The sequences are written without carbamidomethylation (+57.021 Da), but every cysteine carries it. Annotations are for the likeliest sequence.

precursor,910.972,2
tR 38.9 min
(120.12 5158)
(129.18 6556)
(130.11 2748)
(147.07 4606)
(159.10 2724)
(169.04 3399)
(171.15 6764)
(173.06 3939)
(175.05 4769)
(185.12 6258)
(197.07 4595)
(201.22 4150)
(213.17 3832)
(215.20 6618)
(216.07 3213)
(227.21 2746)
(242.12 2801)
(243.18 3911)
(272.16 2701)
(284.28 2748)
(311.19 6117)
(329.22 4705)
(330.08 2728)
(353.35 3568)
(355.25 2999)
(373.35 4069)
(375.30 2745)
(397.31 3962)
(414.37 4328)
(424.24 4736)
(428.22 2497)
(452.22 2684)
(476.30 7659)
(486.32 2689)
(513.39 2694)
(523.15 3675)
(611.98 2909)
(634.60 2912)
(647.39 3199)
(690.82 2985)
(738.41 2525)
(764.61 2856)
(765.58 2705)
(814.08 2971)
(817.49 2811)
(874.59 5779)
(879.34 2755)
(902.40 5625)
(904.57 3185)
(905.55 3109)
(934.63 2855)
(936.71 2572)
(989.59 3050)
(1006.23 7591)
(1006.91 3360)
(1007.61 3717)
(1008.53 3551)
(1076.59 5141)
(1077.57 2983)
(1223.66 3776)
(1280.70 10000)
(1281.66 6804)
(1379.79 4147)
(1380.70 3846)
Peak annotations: 1280.70: y12+; 476.30: y4+; 1281.66: y12+ isotope; 171.15: b2+; 129.18: y1-H2O+; 311.19: b4-H2O+; 874.59: y8+; 902.40: p-H2O++; 120.12: F immonium; 1076.59: y10+; 424.24: b5-H2O+; 329.22: b4+; 147.07: y1+; 1379.79: y13+; 1380.70: y13+ isotope; 1223.66: y11+; 989.59: y9+; 690.82: y13++; 1077.57: y10+ isotope; 817.49: y7+; 242.12: b3+; 513.39: a6+; 486.32: y9-H2O++
Putative peptide: LGASIVGFSDGNNISLEK - confident
Modified residues: none
Formula: C79H129N21O28
Calculated monoisotopic mass: 1819.9316 Da
Explained intensity: 44%
Bonds covered: 12 of 17
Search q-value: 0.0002
Protein: Aspartate carbamoyltransferase catalytic subunit (pyrB, P57450)
Residues: 67-84
Neutral mass: 1819.929 Da

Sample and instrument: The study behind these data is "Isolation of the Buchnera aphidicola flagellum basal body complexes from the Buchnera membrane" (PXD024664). The analysed material came from Buchnera aphidicola str. APS (Acyrthosiphon pisum). Recorded for this sample: strain: APS (symbiont of Acyrthosiphon pisum); material: Buchnera cells isolated from pea aphids; host: Acyrthosiphon pisum line LSR1, 4th instar. Cleaved with trypsin. Which instrument? Orbitrap Fusion. Expect fragment mass errors of up to 0.5 m/z.